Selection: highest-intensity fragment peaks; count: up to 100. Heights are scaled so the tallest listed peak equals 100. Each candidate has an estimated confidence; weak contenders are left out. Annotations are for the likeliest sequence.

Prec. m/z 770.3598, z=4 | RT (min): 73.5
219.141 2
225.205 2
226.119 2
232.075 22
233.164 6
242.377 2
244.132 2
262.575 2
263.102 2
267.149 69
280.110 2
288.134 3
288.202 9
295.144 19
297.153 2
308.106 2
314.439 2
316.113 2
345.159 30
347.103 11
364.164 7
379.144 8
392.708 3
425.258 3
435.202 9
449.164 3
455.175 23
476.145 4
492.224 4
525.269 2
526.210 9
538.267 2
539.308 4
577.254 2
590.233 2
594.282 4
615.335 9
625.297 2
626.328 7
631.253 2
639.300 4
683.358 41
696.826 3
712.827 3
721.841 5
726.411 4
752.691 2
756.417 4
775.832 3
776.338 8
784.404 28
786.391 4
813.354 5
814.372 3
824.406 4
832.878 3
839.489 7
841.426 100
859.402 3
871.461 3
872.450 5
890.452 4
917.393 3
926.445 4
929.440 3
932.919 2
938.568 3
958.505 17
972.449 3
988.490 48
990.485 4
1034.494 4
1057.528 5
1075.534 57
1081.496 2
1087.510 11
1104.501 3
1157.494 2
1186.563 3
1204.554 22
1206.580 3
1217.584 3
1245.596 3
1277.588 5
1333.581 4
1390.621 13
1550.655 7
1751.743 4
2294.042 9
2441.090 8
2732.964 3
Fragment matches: 288.20 (y(2) +IR), 425.26 (y(3) +H), 539.31 (y(4) +N), 626.33 (y(5) +S), 683.36 (y(6) +G), 784.40 (y(7) +T), 392.71 (y(7)++), 841.43 (y(8) +G), 988.49 (y(9) +F), 1075.53 (y(10) +S), 538.27 (y(10)++), 1204.55 (y(11) +E), 1390.62 (y(13) +GE), 1550.66 (y(14) +C[+57.0215]), 775.83 (y(14)++), 696.83 (y(25)++++), 295.14 (b(2) +FF), 455.18 (b(3) +C[+57.0215]), 526.21 (b(4) +A), 639.30 (b(5) +L), 824.41 (y(8)-NH3), 1057.53 (y(10)-H2O), 1186.56 (y(11)-H2O), 594.28 (y(11)-NH3++), 267.15 (a(2)), 232.08 (internal C[+57.0215]A), 263.10 (internal FD), 280.11 (internal FC[+57.0215]-CO), 308.11 (internal FC[+57.0215]), 316.11 (internal GEE), 345.16 (internal C[+57.0215]AL), 347.10 (internal C[+57.0215]GE), 379.14 (internal FC[+57.0215]A), 449.16 (internal FDAD), 476.15 (internal C[+57.0215]GEE), 492.22 (internal FC[+57.0215]AL)
Assignment: FFC[+57.0215]ALFDADKLSIC[+57.0215]GEESFGTGSNHIR
Probability correct: 0.99
PTMs: carbamidomethylation on C3 and carbamidomethylation on C14
Elemental formula: C135H200N36O43S2
Monoisotopic mass: 3077.4011 Da
Source protein: Phosphoglucomutase (SMACR_04221, A0A8S8ZTC5)
Order not shown by the fragments: F6-I13, G15-E16, I26-R27
Probably mixed in: LRDIEVLVQSAVEEDPELEK [z=3] - 615.34 (y(5)), 726.41 (b(6)), 859.40 (y(7)), 938.57 (b(8)), 1087.51 (y(9))

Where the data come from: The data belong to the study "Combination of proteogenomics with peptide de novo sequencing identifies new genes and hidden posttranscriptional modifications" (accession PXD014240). The sample material stems from Sordaria macrospora. Sample details: strain: R19027 (wild type); genotype: wild type; genome: PRJNA391581; material: mycelium; time: 7 days; medium: BMM liquid medium; method: trypsin digestion, pH 8. The proteins had been digested by trypsin.